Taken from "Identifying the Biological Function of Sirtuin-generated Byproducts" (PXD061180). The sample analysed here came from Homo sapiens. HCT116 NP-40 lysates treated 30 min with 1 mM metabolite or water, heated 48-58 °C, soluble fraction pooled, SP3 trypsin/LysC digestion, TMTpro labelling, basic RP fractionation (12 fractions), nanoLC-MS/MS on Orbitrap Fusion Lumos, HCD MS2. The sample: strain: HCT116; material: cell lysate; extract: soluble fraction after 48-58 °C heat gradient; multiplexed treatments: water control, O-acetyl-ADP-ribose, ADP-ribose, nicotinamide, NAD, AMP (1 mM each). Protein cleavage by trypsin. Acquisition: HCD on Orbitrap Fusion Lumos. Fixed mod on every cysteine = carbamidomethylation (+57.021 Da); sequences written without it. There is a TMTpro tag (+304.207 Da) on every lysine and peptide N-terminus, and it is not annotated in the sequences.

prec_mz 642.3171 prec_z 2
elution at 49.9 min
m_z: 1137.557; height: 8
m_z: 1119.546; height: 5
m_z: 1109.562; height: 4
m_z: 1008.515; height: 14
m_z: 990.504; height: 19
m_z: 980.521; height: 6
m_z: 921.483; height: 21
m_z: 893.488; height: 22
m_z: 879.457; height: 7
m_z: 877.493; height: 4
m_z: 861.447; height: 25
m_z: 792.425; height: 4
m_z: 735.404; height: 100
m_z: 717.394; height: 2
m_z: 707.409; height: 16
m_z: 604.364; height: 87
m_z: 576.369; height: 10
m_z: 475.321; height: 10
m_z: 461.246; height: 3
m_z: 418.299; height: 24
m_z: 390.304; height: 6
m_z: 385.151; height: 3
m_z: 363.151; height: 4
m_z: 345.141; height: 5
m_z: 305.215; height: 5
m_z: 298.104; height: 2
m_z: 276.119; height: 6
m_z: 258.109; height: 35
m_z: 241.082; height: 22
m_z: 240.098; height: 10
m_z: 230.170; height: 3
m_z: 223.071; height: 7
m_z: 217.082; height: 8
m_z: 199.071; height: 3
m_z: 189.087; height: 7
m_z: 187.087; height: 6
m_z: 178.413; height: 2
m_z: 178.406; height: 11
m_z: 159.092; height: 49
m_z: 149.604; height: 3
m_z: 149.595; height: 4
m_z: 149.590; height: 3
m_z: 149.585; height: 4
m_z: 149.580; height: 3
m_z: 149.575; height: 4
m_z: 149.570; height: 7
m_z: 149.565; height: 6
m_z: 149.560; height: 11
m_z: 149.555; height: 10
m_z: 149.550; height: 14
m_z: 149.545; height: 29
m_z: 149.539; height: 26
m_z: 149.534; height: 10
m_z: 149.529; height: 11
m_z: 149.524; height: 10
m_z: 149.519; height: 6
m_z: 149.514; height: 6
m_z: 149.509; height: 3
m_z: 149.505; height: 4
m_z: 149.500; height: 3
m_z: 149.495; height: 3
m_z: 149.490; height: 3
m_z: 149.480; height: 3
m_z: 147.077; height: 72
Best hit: LGEMWSEQ [0.99]
Elemental formula: C50[13C]7H87N11[15N]2O18S | Calculated mass: 1282.6188 Da | Precursor error: +0.6 ppm | Explained intensity: 65% | Bonds covered: 7 of 7 | Termini: one end was not made by the enzyme | Stretches of unproven order: none
Peaks accounted for: {"y1": 147.077, "Imm-W": 159.092, "internal SE-CO": 189.087, "internal SE-H2O": 199.071, "internal SE": 217.082, "y2-H2O": 258.109, "y2": 276.119, "whole tag": 305.215, "y3-H2O": 345.141, "y3": 363.151, "a1": 390.304, "b1": 418.299, "b2": 475.321, "a3": 576.369, "b3": 604.364, "a4": 707.409, "b4-H2O": 717.394, "b4": 735.404, "a5": 893.488, "b5": 921.483, "a6": 980.521, "b6-H2O": 990.504, "b6": 1008.515, "a7": 1109.562, "b7-H2O": 1119.546, "b7": 1137.557}